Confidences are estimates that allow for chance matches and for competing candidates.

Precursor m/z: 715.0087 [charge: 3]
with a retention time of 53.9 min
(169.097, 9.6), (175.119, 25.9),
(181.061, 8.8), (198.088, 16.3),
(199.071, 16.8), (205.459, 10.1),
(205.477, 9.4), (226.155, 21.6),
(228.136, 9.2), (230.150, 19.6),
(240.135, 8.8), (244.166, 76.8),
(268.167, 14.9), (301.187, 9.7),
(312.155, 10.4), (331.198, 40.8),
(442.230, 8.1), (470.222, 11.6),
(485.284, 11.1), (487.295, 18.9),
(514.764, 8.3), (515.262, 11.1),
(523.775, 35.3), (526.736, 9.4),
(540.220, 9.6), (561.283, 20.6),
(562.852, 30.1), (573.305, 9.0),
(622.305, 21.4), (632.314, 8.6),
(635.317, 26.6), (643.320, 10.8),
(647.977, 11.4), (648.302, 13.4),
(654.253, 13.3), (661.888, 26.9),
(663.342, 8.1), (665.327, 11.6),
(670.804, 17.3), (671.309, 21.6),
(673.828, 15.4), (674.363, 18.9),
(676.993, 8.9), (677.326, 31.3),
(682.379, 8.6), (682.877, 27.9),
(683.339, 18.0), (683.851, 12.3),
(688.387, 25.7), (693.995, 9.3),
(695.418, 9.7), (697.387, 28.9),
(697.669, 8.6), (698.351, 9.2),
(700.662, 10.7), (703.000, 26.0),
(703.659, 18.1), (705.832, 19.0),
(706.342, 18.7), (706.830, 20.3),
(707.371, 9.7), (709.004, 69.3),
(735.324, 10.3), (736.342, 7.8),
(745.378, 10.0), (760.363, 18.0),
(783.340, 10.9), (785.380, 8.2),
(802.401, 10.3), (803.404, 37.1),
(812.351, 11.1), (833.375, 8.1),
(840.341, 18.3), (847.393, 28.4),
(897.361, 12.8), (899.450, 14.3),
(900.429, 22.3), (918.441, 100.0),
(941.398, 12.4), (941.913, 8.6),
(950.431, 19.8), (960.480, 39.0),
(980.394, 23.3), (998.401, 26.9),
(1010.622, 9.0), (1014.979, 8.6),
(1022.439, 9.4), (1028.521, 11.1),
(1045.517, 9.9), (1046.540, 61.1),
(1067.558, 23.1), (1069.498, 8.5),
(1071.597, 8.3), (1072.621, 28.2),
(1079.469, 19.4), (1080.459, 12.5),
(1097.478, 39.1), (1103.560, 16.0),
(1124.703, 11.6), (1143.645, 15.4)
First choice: GGSGSH(+57.02)NWGTVKDELTESPK
Conf.: 85%
Modifications: carbamidomethylation on H6 | Formula: C90H139N27O34 | Theoretical neutral mass: 2141.9978 Da | Explained intensity: 48% | Source protein: SERPINE1 mRNA-binding protein 1 (SERBP1, Q8NC51) | Residues: 217-236 | Protein's organism: Homo sapiens | Observed mass: 2142.004 Da
Annotated peaks:
226.155  y2-H2O+
244.166  y2+
331.198  y3+
442.230  y4-H2O+
514.764  y9-H2O++
515.262  y9-NH3++
523.775  y9++
540.220  b6+
561.283  y5+
573.305  y10++
647.977  y17+++
654.253  b7+
670.804  b13++
671.309  b13++ 13C
674.363  y6+
676.993  y18+++
709.004  precursor-H2O+++
735.324  b14++
745.378  y13++
783.340  b15-NH3++
802.401  y14++
803.404  y7+
833.375  b16-H2O++
840.341  b8+
897.361  b9+
899.450  y15++
900.429  y8-H2O+
918.441  y8+
941.913  b18-NH3++
950.431  b18++
980.394  b10-H2O+
998.401  b10+
1014.979  y18++
1028.521  y9-H2O+
1046.540  y9+
1079.469  b11-H2O+
1080.459  b11-NH3+
1097.478  b11+

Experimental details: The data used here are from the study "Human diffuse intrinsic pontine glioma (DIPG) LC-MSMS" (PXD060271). This sample is of Homo sapiens origin. Recorded for this sample: material: cells; extract: anti-Flag immunoprecipitation. The enzyme used for digestion was trypsin. Spectra were acquired by HCD fragmentation; the instrument was Q Exactive HF.